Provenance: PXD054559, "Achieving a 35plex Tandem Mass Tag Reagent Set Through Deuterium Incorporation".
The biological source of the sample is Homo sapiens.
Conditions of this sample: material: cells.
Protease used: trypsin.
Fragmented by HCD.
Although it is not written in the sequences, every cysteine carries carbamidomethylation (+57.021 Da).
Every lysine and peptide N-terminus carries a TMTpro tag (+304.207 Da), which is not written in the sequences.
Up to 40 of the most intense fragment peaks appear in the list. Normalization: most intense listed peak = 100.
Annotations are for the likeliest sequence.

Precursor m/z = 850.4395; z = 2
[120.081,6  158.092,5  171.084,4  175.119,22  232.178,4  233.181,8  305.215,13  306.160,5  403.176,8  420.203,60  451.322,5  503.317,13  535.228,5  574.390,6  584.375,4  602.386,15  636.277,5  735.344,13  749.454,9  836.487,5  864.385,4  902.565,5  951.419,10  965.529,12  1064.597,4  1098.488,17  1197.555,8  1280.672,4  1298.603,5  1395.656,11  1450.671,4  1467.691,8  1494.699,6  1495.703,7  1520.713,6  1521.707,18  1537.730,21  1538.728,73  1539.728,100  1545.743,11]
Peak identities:
  175.119 y1
  306.160 y2
  420.203 y3
  535.228 y4
  636.277 y5
  735.344 y6
  864.385 y7
  951.419 y8
  1098.488 y9
  1197.555 y10
  1298.603 y11
  503.317 b2
  602.386 b3
  749.454 b4
  836.487 b5
  965.529 b6
  1064.597 b7
  1280.672 b9
  158.092 y1-NH3
  403.176 y3-NH3
  584.375 b3-H2O
  574.390 a3
  120.081 Imm-F
  305.215 intact tag
Call: PTVFSEVTDNMR (prob. 99%)
PTMs: only the fixed ones | Precursor mass error: +4.3 ppm | From protein: Retinaldehyde dehydrogenase 3 (ALDH1A3, P47895) | Residues: 395-406 | Residues whose order the peaks leave open: none